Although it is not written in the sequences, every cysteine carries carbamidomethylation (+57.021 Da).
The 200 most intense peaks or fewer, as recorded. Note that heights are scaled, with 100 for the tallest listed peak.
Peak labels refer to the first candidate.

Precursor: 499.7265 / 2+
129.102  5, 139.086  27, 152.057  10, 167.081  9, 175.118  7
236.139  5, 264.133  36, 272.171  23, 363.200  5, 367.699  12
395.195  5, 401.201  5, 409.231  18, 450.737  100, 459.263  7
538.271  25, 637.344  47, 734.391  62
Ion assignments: b2-H3PO4 167.081; y1 175.118; b3-H3PO4 264.133; y2 272.171; b4-H3PO4 363.200; y6++ 367.699; y3 409.231; parent-H3PO4++ 450.737; y4 538.271; y5 637.344; y6 734.391
Top candidate: S[Phospho]PPVEHPR 99%
Elemental formula: C40H64N13O15P
Calculated mass: 997.4382 Da
Precursor mass error: +0.2 ppm
Intensity explained: 84%
Protein: Proline and serine-rich protein 2 (PROSER2, Q86WR7)
Residues: 179-186
Taxon: Homo sapiens
Precursor neutral mass: 997.438 Da
Peptide ends: one end was not made by the enzyme

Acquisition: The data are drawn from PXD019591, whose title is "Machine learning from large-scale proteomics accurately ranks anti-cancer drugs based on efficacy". Sample origin: Homo sapiens. Recorded for this sample: material: cancer cell line. Digestion protease: trypsin. Instrument: Q Exactive Plus.